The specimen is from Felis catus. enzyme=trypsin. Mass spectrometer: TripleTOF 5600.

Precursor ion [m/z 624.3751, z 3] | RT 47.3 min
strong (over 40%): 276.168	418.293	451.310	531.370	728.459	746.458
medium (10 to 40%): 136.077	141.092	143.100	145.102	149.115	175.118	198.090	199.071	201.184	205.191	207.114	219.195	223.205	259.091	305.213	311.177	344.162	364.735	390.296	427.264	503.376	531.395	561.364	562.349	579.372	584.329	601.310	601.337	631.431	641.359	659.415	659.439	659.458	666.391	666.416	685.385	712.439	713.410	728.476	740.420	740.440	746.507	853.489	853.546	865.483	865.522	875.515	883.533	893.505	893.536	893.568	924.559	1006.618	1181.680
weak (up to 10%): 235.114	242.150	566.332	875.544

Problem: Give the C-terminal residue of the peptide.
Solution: K, lysine.

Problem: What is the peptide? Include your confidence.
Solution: {"[+304.2054]-LLQSFLAQSQK[+304.2054]": "very high"}

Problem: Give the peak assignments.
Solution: b(1) at 418.293, b(4) at 746.458, b(2) at 531.370, b(4)-H2O at 728.459, y(1) at 451.310, b(5)-H2O at 875.515, y(3) at 666.416, tag ion at 305.213, y(5) at 865.522, b(5) at 893.536, b(3) at 659.439, y(2) at 579.372, a(1) at 390.296, y(2)-H2O at 561.364, a(2) at 503.376, a(3) at 631.431, b(6) at 1006.618, y(2)-NH3 at 562.349

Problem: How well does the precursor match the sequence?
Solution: -5.5 ppm, based on a calculated m/z of 624.3785.

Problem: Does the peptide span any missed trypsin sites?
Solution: There are none.

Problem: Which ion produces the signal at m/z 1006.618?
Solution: For m/z 1006.618, the assignment is b(6): the first 6 residues (LLQSFL), charge 1+.